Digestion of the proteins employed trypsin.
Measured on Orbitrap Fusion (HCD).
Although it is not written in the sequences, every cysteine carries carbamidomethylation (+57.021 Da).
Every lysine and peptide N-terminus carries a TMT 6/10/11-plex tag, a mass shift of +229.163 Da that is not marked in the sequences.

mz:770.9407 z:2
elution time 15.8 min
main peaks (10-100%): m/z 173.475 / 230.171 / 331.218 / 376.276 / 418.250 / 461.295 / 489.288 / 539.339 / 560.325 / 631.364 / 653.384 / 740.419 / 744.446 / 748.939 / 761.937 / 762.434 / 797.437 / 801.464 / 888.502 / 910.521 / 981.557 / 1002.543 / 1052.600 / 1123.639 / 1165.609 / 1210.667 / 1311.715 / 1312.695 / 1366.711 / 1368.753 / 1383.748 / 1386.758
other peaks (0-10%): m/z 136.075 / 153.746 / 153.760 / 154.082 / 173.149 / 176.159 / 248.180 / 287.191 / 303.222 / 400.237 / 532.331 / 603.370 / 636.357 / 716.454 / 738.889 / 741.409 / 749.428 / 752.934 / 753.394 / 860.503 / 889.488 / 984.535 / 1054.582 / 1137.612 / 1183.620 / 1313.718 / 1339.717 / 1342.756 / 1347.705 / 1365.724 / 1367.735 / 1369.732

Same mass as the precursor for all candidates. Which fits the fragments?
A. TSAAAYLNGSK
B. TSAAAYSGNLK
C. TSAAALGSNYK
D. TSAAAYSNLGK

The answer is C, TSAAALGSNYK.

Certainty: 99%
Fragment assignments:
- 230.171: cleaved tag
- 797.437: y5
- 631.364: b5
- 560.325: b4
- 762.434: precursor-17^2
- 761.937: precursor-18^2
- 744.446: b6
- 910.521: y6
- 1210.667: y10
- 981.557: y7
- 376.276: y1
- 489.288: b3
- 1052.600: y8
- 331.218: b1
- 1002.543: b9
- 418.250: b2
- 740.419: y4
- 801.464: b7
- 539.339: y2
- 1123.639: y9
- 1165.609: b10
- 653.384: y3
- 888.502: b8
- 461.295: a3
- 303.222: a1
- 603.370: a5
- 532.331: a4
- 860.503: a8
- 984.535: b9-18
- 136.075: immonium Y
- 636.357: y3-17
- 1137.612: a10
- 716.454: a6
- 400.237: b2-18